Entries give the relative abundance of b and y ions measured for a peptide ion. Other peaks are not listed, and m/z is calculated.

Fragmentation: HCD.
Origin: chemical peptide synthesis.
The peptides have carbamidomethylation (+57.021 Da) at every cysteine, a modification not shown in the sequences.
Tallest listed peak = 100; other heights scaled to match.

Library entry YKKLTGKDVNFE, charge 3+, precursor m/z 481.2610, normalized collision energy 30
148.060 / 100 = y(1), 574.327 / 53 = b(10)^2+, 295.129 / 45 = y(2), 517.306 / 29 = b(9)^2+, 647.861 / 24 = b(11)^2+
292.166 / 21 = b(2), 634.392 / 15 = b(5), 639.856 / 10 = y(11)^2+, 467.771 / 9 = b(8)^2+, 533.345 / 8 = b(4)
420.261 / 4 = b(3), 575.809 / 4 = y(10)^2+, 1033.604 / 3 = b(9), 317.700 / 2 = b(5)^2+, 410.258 / 2 = b(7)^2+
819.509 / 2 = b(7), 267.176 / 1 = b(4)^2+, 691.414 / 1 = b(6), 808.384 / 1 = y(7), 934.536 / 1 = b(8)

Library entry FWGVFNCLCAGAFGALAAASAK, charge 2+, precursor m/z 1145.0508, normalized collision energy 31
391.176 / 100 = b(3), 1265.631 / 71 = y(14), 1034.563 / 70 = y(12), 334.155 / 62 = b(2), 518.293 / 54 = y(6)
447.256 / 49 = y(5), 1105.600 / 49 = y(13), 759.436 / 46 = y(9), 906.504 / 43 = y(10), 376.219 / 42 = y(4)
305.182 / 38 = y(3), 1378.715 / 29 = y(15), 490.245 / 26 = b(4), 631.377 / 26 = y(7), 1652.788 / 26 = y(17)
1538.745 / 23 = y(16), 1799.857 / 23 = y(18), 977.541 / 21 = y(11), 147.113 / 20 = y(1), 702.414 / 17 = y(8)
751.356 / 14 = b(6), 218.150 / 13 = y(2), 637.313 / 10 = b(5), 911.387 / 8 = b(7), 1024.471 / 5 = b(8)
1955.947 / 5 = y(20), 900.432 / 4 = y(18)^2+, 1383.597 / 3 = b(12)

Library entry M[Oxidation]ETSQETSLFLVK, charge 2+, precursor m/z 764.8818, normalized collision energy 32
277.085 / 100 = b(2), 1151.631 / 68 = y(10), 1252.678 / 56 = y(11), 936.540 / 50 = y(8), 807.497 / 47 = y(7)
506.334 / 42 = y(4), 359.265 / 35 = y(3), 246.181 / 34 = y(2), 378.133 / 34 = b(3), 147.113 / 31 = y(1)
1064.599 / 28 = y(9), 706.450 / 26 = y(6), 619.418 / 12 = y(5), 1381.721 / 8 = y(12), 593.224 / 5 = b(5)
1023.430 / 4 = b(9), 465.165 / 2 = b(4), 691.364 / 2 = y(12)^2+, 722.266 / 2 = b(6), 1170.498 / 2 = b(10)
532.803 / 1 = y(9)^2+, 823.314 / 1 = b(7)

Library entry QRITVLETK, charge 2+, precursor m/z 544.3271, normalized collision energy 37
248.160 / 100 = y(2), 840.494 / 89 = b(7), 598.367 / 72 = b(5), 147.113 / 62 = y(1), 711.451 / 62 = b(6)
499.299 / 16 = b(4), 285.167 / 13 = b(2), 377.203 / 9 = y(3), 490.287 / 9 = y(4), 941.541 / 9 = b(8)
398.251 / 4 = b(3), 690.403 / 4 = y(6), 356.229 / 3 = b(6)^2+, 589.356 / 3 = y(5), 803.487 / 3 = y(7)
299.687 / 2 = b(5)^2+, 420.751 / 2 = b(7)^2+

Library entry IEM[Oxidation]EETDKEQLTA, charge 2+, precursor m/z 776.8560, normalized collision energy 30
191.103 / 100 = y(2), 243.134 / 49 = b(2), 625.266 / 38 = b(10)^2+, 390.169 / 35 = b(3), 1249.525 / 32 = b(10)
561.237 / 25 = b(9)^2+, 1121.467 / 24 = b(9), 1163.543 / 22 = y(10), 519.212 / 21 = b(4), 905.457 / 20 = y(8)
1034.500 / 18 = y(9), 648.255 / 17 = b(5), 1362.609 / 14 = b(11), 732.332 / 13 = b(12)^2+, 864.329 / 13 = b(7)
1310.578 / 12 = y(11), 804.410 / 11 = y(7), 304.187 / 10 = y(3), 681.808 / 9 = b(11)^2+, 749.302 / 8 = b(6)
992.424 / 8 = b(8), 655.793 / 7 = y(11)^2+, 432.245 / 5 = y(4), 496.716 / 4 = b(8)^2+

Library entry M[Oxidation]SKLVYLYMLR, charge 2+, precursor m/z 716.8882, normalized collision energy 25
858.454 / 100 = y(6), 957.523 / 86 = y(7), 1070.607 / 86 = y(8), 476.254 / 43 = b(4), 599.854 / 43 = y(9)^2+
235.075 / 29 = b(2), 363.170 / 29 = b(3), 575.322 / 29 = b(5), 582.307 / 29 = y(4), 695.391 / 29 = y(5)
175.119 / 14 = y(1)

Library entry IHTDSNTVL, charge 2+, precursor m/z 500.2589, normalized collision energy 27
769.348 / 100 = b(7), 385.177 / 25 = b(7)^2+, 668.300 / 24 = b(6), 132.102 / 21 = y(1), 868.416 / 19 = b(8)
231.170 / 11 = y(2), 251.150 / 5 = b(2), 554.257 / 5 = b(5), 334.654 / 4 = b(6)^2+, 467.225 / 3 = b(4)
352.198 / 2 = b(3), 434.712 / 1 = b(8)^2+

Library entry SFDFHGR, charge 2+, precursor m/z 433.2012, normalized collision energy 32
631.295 / 100 = y(5), 516.268 / 72 = y(4), 369.199 / 45 = y(3), 232.140 / 33 = y(2), 175.119 / 32 = y(1)
235.108 / 28 = b(2), 350.135 / 15 = b(3), 258.638 / 12 = y(4)^2+, 389.685 / 10 = y(6)^2+, 316.151 / 9 = y(5)^2+
778.363 / 6 = y(6)